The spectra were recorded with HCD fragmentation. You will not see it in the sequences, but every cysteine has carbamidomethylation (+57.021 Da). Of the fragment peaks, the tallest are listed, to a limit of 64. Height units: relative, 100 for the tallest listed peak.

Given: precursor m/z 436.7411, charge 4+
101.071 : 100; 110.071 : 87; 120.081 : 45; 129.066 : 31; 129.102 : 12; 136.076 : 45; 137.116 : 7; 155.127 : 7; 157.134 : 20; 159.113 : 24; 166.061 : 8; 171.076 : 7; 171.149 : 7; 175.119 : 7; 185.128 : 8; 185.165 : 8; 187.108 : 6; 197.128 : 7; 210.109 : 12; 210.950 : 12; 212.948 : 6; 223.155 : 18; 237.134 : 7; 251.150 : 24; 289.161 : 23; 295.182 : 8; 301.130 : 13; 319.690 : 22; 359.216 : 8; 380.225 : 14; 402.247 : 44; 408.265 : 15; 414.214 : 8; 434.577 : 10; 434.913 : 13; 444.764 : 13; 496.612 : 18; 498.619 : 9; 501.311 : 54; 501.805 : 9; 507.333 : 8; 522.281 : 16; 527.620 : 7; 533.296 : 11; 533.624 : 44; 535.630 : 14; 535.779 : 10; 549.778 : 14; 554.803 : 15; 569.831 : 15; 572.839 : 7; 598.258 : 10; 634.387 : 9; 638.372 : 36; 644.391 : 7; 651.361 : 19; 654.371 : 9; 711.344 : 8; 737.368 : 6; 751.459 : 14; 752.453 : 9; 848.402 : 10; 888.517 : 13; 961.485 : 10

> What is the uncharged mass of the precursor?
The m/z less the proton mass (1.00728), all multiplied by 4, is 1742.935 Da.

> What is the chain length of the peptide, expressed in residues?
16 residues.

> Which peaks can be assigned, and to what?
175.119: y1 +R, 289.161: y3 +GG, 402.247: y4 +L, 501.311: y5 +V, 638.372: y6 +H, 319.690: y6++, 751.459: y7 +I, 888.517: y8 +H, 444.764: y8++, 569.831: y10++ +HL, 380.225: y10+++, 651.361: y11++ +Y, 434.577: y11+++, 496.612: y13+++ +SV, 129.066: b2 +GA, 101.071: a2, 159.113: internal SV-CO, 187.108: internal SV, 223.155: internal HL-CO, 237.134: internal HV, 251.150: internal HL, 301.130: internal YH, 414.214: internal YHL, 110.071: imm. H, 136.076: imm. Y, 434.913: y11+++ 13C

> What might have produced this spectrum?
GAQSVYHLHIHVLGGR
Chance of being right: 99%
Not ruled out: none close

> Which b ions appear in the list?
b2.

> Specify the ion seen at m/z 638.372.
m/z 638.372 is due to y6, that is, the last 6 residues (HVLGGR), charge 1+.

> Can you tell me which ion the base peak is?
Ion a2 is the peak at m/z 101.071: the first 2 residues (GA), charge 1+, minus CO.

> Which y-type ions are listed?
y1, y3, y4, y5, y6, y7, y8, y10, y11 and y13.